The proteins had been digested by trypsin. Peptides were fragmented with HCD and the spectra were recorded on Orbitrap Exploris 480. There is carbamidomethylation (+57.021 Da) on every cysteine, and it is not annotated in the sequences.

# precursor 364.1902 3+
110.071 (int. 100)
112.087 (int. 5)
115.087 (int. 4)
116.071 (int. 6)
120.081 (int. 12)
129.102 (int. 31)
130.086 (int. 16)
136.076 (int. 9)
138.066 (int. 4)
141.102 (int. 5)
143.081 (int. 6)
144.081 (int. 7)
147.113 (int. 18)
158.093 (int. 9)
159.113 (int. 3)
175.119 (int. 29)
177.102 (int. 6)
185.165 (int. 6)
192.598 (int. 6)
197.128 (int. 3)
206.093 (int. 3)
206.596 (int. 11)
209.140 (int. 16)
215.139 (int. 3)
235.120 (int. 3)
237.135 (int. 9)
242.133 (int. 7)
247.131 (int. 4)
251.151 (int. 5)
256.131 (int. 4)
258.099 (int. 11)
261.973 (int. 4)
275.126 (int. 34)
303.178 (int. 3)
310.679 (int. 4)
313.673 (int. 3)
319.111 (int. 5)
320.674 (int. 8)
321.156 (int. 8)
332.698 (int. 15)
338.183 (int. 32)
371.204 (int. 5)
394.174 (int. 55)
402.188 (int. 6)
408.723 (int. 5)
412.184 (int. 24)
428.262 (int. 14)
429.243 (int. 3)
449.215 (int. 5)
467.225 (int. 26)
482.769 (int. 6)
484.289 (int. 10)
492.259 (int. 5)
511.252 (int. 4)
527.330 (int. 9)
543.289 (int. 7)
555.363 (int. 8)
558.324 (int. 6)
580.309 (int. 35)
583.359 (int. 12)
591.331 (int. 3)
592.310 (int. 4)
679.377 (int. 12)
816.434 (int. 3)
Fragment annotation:
ion	m/z
H immonium	110.071
R-17 immonium	112.087
Y immonium	136.076
b2^2	138.066
y1-17	158.093
y1	175.119
b3^2	206.596
int HV-28	209.140
int HV	237.135
a2	247.131
b4^2	256.131
b2	275.126
y2-17	321.156
y2	338.183
b3-18	394.174
y6^2	408.723
b3	412.184
y3-18	449.215
y3	467.225
b4	511.252
y4	580.309
y5	679.377
y6	816.434
Candidate sequences:
- HHHVIEYR: 99%
Mods: none; Theoretical neutral mass: 1089.5468 Da; Error: +1.8 ppm